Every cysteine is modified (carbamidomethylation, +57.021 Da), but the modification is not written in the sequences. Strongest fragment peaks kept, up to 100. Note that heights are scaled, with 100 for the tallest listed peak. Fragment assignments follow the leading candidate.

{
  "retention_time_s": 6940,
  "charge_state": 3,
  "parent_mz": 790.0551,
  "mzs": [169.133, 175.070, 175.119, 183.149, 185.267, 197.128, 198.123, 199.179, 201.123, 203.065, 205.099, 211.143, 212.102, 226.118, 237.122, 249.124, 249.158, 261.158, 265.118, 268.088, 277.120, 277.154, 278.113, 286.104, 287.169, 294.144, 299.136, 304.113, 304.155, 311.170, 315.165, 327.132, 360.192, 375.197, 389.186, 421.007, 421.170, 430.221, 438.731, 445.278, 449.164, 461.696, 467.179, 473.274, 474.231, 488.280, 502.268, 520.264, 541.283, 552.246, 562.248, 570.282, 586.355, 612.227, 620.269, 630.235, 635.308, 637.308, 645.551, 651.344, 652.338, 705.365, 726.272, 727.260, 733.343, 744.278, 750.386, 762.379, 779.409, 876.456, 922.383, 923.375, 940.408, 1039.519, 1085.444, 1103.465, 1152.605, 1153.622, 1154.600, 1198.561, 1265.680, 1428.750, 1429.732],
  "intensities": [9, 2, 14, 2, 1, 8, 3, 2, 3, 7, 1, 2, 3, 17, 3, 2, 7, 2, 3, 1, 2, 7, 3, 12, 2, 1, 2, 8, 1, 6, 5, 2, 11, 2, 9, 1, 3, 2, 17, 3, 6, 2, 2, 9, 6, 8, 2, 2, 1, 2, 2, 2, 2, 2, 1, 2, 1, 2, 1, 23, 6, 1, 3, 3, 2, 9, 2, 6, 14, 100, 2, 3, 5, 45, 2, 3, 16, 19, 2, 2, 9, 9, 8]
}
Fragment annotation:
m/z 175.119: y1
m/z 304.155: y2
m/z 375.197: y3
m/z 488.280: y4
m/z 651.344: y5
m/z 779.409: y6
m/z 876.456: y7
m/z 438.731: y7^2
m/z 1039.519: y8
m/z 520.264: y8^2
m/z 1152.605: y9
m/z 1265.680: y10
m/z 1428.750: y11
m/z 203.065: b2
m/z 304.113: b3
m/z 467.179: b4
m/z 630.235: b5
m/z 744.278: b6
m/z 940.408: b8
m/z 1103.465: b9
m/z 762.379: y6-NH3
m/z 430.221: y7-NH3^2
m/z 286.104: b3-H2O
m/z 449.164: b4-H2O
m/z 612.227: b5-H2O
m/z 726.272: b6-H2O
m/z 727.260: b6-NH3
m/z 922.383: b8-H2O
m/z 923.375: b8-NH3
m/z 1085.444: b9-H2O
m/z 1198.561: b10-H2O
m/z 175.070: a2
m/z 169.133: int(PV-CO)
m/z 197.128: int(PV)
m/z 198.123: int(PQ-CO)
m/z 212.102: int(NP)
m/z 226.118: int(PQ)
m/z 237.122: int(TY-CO)
m/z 249.158: int(YL-CO)
m/z 265.118: int(TY)
m/z 277.154: int(YL)
m/z 278.113: int(YN)
m/z 299.136: int(YY-CO)
m/z 311.170: int(NPV)
m/z 327.132: int(YY)
m/z 360.192: int(PVY)
m/z 389.186: int(YPQ)
m/z 473.274: int(PVYL)
m/z 474.231: int(YNPV)
m/z 502.268: int(IYPQ)
m/z 552.246: int(YPQY)
m/z 586.355: int(PVYLI)
m/z 652.338: y5 13C
m/z 1153.622: y9 13C
m/z 1429.732: y11 13C
Call: SDTYYNPVYLIYPQYIAER, confident, 99%
Mods: none; Explained intensity: 90%; Backbone bonds with an ion: 16 of 18; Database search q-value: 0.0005; Measured neutral mass: 2367.143 Da; Order not shown by the fragments: S1-D2, P7-V8

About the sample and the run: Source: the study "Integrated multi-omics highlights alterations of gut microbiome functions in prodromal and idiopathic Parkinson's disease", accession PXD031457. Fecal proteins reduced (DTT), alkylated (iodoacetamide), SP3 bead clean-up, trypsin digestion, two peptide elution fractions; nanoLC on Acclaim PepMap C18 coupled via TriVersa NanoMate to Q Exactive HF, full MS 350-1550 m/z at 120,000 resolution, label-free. The sample: organism: human gut metagenome; material: feces. enzyme=trypsin. Measurements were performed with Q Exactive HF as the instrument.